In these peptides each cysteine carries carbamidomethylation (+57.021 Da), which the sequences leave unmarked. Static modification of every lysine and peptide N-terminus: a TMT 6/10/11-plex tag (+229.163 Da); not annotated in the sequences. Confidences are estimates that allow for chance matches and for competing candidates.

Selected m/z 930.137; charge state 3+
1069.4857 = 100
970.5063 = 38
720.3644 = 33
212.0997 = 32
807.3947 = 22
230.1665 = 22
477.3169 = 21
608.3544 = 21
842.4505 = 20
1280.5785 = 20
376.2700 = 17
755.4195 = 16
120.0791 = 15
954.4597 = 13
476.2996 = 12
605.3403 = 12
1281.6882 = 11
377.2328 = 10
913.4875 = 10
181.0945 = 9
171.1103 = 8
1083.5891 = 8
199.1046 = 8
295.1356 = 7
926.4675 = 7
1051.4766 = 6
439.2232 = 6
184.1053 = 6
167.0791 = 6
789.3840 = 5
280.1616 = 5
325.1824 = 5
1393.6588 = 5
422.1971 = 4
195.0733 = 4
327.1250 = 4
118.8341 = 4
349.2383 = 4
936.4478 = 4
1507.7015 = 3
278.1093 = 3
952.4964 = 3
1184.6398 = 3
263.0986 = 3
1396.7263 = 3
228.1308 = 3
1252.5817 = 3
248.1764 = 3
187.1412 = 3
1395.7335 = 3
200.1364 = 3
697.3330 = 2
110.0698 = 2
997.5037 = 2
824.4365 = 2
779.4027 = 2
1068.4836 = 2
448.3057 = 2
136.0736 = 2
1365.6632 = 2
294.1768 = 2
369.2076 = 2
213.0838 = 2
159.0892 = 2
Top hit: FVEDSFDPNINPTIGASFMTK
Chance of being right: 0.99
Lower-ranked matches: nothing close
Modifications: only the fixed ones | Chemical formula: C121[13C]8H196N26[15N]2O38S | Cleavages seen: 19 of 20 | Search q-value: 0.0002 | Precursor neutral mass: 2787.389 Da | Order taken from the database: P8-N9
Labelled peaks:
376.27  y1
477.32  y2
608.35  y3
755.42  y4
842.45  y5
913.49  y6
970.51  y7
1083.59  y8
1184.64  y9
1281.69  y10
1395.73  y11
377.23  b1
476.30  b2
605.34  b3
720.36  b4
807.39  b5
954.46  b6
1069.49  b7
1280.58  b9
1393.66  b10
1507.70  b11
369.21  y4-18(2+)
824.44  y5-18
952.50  y7-18
789.38  b5-18
936.45  b6-18
1051.48  b7-18
349.24  a1
448.31  a2
779.40  a5
926.47  a6
1252.58  a9
1365.66  a10
171.11  internal-IG
181.09  internal-PT-18
184.11  internal-PN-28
199.10  internal-PT
200.14  internal-NI-28
212.10  internal-PN
213.08  internal-DP
228.13  internal-NI
263.10  internal-FD
325.18  internal-PNI
327.13  internal-DPN
439.22  internal-PNIN
120.08  immonium F
230.17  whole tag
1396.73  y11 isotope

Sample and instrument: The origin of the sample is Mus musculus. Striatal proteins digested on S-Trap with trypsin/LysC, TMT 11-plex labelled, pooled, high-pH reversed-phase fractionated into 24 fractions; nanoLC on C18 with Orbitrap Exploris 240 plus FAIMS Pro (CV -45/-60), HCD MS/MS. Sample details: run type: fraction series; material: striatum; mixed conditions: vehicle + L-dopa and sitagliptin + L-dopa; fraction: fraction 07. The enzyme used for digestion was trypsin. The instrument was Orbitrap Exploris 240, and the fragmentation method was HCD.